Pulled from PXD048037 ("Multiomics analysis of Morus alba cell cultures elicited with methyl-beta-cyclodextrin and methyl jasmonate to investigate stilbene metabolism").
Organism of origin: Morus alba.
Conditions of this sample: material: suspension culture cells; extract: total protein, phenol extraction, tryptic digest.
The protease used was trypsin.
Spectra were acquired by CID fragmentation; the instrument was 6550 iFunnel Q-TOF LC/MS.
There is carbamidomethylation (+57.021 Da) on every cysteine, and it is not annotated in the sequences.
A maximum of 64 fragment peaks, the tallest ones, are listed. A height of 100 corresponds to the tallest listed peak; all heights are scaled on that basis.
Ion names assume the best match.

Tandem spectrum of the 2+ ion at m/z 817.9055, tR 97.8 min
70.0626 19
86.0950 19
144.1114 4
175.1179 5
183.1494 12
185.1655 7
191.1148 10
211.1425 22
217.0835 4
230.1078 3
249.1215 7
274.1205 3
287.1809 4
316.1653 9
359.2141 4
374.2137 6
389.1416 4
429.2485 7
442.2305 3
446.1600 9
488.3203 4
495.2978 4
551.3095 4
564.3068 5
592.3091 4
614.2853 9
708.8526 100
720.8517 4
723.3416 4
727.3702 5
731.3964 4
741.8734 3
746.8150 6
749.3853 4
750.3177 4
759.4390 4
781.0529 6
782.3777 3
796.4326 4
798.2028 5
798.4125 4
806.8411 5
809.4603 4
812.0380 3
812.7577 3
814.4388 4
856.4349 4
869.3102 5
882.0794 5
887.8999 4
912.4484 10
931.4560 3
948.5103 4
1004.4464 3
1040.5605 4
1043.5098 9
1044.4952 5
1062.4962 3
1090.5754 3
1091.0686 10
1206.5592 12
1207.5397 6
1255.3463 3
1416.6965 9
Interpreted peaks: imm(P) = 70.0626, imm(L/I) = 86.0950, y1 = 175.1179, internal PL-CO = 183.1494, a2 = 191.1148, internal PL = 211.1425, b3 = 316.1653, b4 = 429.2485, b5 = 592.3091, y4 = 614.2853, y11(2+) = 708.8526, b6 = 723.3416, y5 = 727.3702, y12(2+) = 782.3777, y6 = 798.4125, y7 = 912.4484, y8 = 1043.5098, y9 = 1206.5592, y11 = 1416.6965
Rank 1: AFPLYMNALEYFR
Confidence in the match: 99%
PTMs: none
Molecular formula: C79H111N17O19S
Theoretical neutral mass: 1633.7963 Da
Explained intensity: 57%
Cleavages seen: 10 of 12
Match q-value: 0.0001
Source protein: Vacuolar protein sorting-associated protein 4 (L484_022368, W9QRN7)
Order not shown by the fragments: E10-F12